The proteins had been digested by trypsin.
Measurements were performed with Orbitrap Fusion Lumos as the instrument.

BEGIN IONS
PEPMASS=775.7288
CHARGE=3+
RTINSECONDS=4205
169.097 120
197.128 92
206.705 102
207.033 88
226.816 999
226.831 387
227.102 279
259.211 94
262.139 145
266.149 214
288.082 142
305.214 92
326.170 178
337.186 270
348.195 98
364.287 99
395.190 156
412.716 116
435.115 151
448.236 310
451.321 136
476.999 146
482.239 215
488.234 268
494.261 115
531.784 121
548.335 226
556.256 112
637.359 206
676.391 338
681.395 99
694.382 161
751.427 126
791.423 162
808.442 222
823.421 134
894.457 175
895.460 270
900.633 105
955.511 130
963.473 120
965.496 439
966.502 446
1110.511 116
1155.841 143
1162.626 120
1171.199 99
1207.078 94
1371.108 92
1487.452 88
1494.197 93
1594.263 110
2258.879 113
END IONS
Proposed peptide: (tmtpro)-TAAQDGDM(ox)IFFGADNK(tmtpro)
Confidence: 99%
Elemental formula: C89[13C]14H159N21[15N]4O33S
Calculated monoisotopic mass: 2324.1604 Da
Mass error: +1.8 ppm
Explained intensity: 17%
Backbone bonds with an ion: 9 of 15
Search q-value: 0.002
Order not fixed by the main ion series: T1-A3, G6-D7, I9-F10, A13-N15
Ion assignments: 451.321 is y1; 751.427 is y4; 808.442 is y5; 955.511 is y6; 548.335 is b3; 676.391 is b4; 791.423 is b5; 963.473 is b7; 1110.511 is b8; 305.214 is cleaved tag